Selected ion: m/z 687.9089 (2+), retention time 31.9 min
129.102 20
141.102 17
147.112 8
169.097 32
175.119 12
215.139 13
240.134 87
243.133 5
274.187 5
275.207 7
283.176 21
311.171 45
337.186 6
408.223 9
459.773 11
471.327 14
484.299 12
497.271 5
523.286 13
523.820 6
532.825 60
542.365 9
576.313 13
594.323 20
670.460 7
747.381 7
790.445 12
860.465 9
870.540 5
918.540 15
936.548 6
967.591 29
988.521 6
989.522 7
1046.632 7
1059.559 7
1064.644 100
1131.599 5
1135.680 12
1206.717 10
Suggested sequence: PAAAPPAEKAPVKK [near certain]
Modifications: none; Elemental formula: C63H107N17O17; Calculated mass: 1373.8031 Da; Share of listed intensity explained: 83%; Source protein: Histone H1.2 (H1-2, P16403); Location: 9-22; Observed mass: 1373.803 Da
Annotation: 147.11: y1, 275.21: y2, 471.33: y4, 542.37: y5, 670.46: y6, 870.54: y8, 967.59: y9, 484.30: y9 2+, 1064.64: y10, 532.83: y10 2+, 1135.68: y11, 1206.72: y12, 169.10: b2, 240.13: b3, 311.17: b4, 408.22: b5, 576.31: b7, 129.10: y1-H2O, 1046.63: y10-H2O, 523.82: y10-H2O 2+, 141.10: a2, 283.18: a4, 337.19: internal-AAPP, 497.27: internal-PAEKA, 523.29: internal-PPAEK, 594.32: internal-PPAEKA

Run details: Taxonomy: Homo sapiens. The fragmentation method was HCD.